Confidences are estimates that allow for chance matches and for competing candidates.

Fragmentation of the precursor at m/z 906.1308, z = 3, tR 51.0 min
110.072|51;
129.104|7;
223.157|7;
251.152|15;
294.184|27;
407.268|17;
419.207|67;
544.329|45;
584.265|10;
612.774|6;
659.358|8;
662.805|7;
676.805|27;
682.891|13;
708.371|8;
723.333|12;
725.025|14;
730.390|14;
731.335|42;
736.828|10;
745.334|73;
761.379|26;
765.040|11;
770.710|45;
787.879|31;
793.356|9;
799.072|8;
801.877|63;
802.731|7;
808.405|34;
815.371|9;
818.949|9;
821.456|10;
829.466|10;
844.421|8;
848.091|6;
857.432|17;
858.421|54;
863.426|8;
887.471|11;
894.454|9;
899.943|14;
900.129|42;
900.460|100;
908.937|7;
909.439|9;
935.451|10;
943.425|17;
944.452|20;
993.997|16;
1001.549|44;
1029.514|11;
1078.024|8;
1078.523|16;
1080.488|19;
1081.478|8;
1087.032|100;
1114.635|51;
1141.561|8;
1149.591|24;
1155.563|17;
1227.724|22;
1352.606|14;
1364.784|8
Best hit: RFDHMQQHSGQHLITAVADHLFK 0.99
PTMs: none; Calculated monoisotopic mass: 2715.3452 Da; Error: +9.3 ppm; Share of listed intensity explained: 75%; Bonds covered: 17 of 22; Source protein: Alanyl-tRNA editing protein Aarsd1 (AARSD1, Q9BTE6); Species: Homo sapiens; Observed mass: 2715.371 Da; Residues the ladder does not order: R1-D3, H4-Q6, F22-K23
Fragment matches: 900.460 parent-17^3, 1087.032 b_19^2, 745.334 b_12^2, 419.207 b_3, 801.877 b_13^2, 858.421 b_14^2, 1114.635 y_10, 110.072 immonium H, 544.329 y_4, 1001.549 y_9, 900.129 parent-18^3, 294.184 y_2, 676.805 b_11^2, 1149.591 y_20^2, 1227.724 y_11, 1080.488 b_8, 943.425 b_7, 407.268 y_3, 1155.563 b_20^2, 993.997 b_17^2, 1078.523 b_19-17^2, 251.152 int(HL), 730.390 y_6, 899.943 b_15-18^2, 1352.606 b_11, 682.891 y_12^2, 1029.514 b_18^2, 935.451 b_16-18^2, 829.466 y_7, 736.828 b_12-17^2, 584.265 b_9^2, 818.949 y_15^2, 909.439 b_15^2+i, 815.371 b_6, 659.358 y_5, 1364.784 y_12, 1078.024 b_19-18^2, 129.104 y_1-18, 908.937 b_15^2, 223.157 int(HL-28), 612.774 b_10^2

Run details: The sample is from Homo sapiens. Cleaved with trypsin. Fragmented by HCD.